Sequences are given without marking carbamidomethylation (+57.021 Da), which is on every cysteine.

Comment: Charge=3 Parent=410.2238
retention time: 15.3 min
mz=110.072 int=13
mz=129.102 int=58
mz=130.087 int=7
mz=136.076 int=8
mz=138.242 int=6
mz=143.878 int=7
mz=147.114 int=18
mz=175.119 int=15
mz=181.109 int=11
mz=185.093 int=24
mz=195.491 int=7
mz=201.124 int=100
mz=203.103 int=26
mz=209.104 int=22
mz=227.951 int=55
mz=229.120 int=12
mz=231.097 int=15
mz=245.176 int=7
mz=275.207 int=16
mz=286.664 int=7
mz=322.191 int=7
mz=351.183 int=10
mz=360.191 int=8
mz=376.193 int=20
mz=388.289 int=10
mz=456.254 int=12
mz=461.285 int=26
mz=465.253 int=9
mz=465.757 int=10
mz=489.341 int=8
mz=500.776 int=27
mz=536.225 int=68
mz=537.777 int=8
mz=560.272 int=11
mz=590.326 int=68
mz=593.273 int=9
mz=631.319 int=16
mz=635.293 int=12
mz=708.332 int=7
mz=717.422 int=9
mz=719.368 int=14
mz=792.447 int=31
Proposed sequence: DIAHSSETLKK (confidence 0.99)
Intensity explained: 41%
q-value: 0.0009
Precursor neutral mass: 1227.650 Da
Peak assignments:
147.11: y1+ +K
275.21: y2+ +K
388.29: y3+ +L
489.34: y4+ +T
245.18: y4++
792.45: y7+ +SSE
465.25: y8++ +H
500.78: y9++ +A
229.12: b2+ +DI
129.10: y1-H2O+
130.09: y1-NH3+
456.25: y8-H2O++
593.27: b6-H2O+
201.12: a2+
110.07: imm(H)
465.76: y8++ isotope

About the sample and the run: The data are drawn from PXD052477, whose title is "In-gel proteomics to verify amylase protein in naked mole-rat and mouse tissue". Organisms in this study: Mus musculus and Heterocephalus glaber. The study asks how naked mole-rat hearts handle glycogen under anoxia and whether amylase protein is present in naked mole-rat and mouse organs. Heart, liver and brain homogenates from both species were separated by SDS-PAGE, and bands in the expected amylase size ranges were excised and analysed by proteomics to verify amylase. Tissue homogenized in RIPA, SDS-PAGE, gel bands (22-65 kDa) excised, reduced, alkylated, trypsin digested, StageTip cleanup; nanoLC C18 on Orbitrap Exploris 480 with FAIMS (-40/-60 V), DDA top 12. Recorded for this sample: extract: in-gel tryptic digest. Digested with trypsin. Note that the data were acquired on Orbitrap Exploris 480 with HCD fragmentation.